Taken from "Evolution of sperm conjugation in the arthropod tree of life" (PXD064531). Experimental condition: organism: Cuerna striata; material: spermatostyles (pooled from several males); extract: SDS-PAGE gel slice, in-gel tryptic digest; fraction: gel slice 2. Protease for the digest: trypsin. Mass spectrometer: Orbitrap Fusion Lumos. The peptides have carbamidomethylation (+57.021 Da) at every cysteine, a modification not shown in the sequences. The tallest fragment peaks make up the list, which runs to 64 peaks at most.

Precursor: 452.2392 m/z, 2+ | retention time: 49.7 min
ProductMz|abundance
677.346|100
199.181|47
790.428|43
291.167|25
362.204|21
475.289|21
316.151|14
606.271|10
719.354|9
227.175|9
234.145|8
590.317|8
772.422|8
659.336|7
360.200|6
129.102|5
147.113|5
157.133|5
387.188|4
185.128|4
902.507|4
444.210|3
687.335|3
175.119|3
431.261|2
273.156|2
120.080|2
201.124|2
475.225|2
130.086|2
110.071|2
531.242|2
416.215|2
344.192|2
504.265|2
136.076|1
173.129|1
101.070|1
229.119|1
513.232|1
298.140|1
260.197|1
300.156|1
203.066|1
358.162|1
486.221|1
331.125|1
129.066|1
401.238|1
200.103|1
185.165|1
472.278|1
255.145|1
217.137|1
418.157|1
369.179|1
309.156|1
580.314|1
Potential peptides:
1. IAIMDQGR [0.90]
Chemical formula: C37H66N12O12S; Matched intensity: 11%; Backbone bonds with an ion: 5 of 7; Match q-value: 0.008; Protein match: ABC transporter domain-containing protein (g.20062, A0A1B6F927); Location: 704-711; Measured neutral mass: 902.464 Da
Peak assignments: 175.119 y1 | 360.200 y3 | 475.225 y4 | 606.271 y5 | 719.354 y6 | 185.128 b2 | 387.188 y7-NH3(2+) | 157.133 a2 | 101.070 imm(Q)
Likely co-fragmented peptide: ILSDLAGSK/2 at m/z 452.26, with 147.113 y1 | 227.175 b2 | 234.145 y2 | 291.167 y3 | 362.204 y4 | 475.289 y5 | 590.317 y6 | 677.346 y7 | 790.428 y8